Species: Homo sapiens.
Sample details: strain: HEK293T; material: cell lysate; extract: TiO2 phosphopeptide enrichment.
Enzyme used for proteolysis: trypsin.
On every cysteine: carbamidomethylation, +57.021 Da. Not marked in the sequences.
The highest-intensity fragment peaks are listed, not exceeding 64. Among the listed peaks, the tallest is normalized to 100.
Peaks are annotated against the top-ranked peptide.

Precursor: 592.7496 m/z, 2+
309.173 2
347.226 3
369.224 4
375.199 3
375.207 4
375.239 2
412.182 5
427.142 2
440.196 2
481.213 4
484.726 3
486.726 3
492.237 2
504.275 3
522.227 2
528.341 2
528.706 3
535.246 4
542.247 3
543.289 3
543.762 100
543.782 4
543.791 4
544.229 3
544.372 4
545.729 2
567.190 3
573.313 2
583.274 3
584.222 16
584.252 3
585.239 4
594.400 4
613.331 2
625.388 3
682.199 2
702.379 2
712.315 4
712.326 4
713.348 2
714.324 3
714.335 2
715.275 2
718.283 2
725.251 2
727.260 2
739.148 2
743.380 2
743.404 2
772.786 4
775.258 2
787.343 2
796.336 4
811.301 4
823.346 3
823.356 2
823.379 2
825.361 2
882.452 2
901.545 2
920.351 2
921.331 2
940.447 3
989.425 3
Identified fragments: 682.199 is y_4, 375.199 is b_3 +FVQ, 584.222 is y_4-H3PO4, 712.315 is y_5-H3PO4, 920.351 is y_6-H2O, 921.331 is y_6-NH3, 825.361 is b_6-H2O, 543.762 is parent-H3PO4 2+
Top candidate: FVQKPY[Phospho]S[Phospho]R (strong, 90%)
PTMs: phosphorylation on Y6 and phosphorylation on S7 | Molecular formula: C48H75N13O18P2 | Precursor error: +1.5 ppm | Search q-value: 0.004 | Source protein: Ceramide transfer protein (CERT1, Q9Y5P4) | Taxon: Homo sapiens | Neutral mass: 1183.485 Da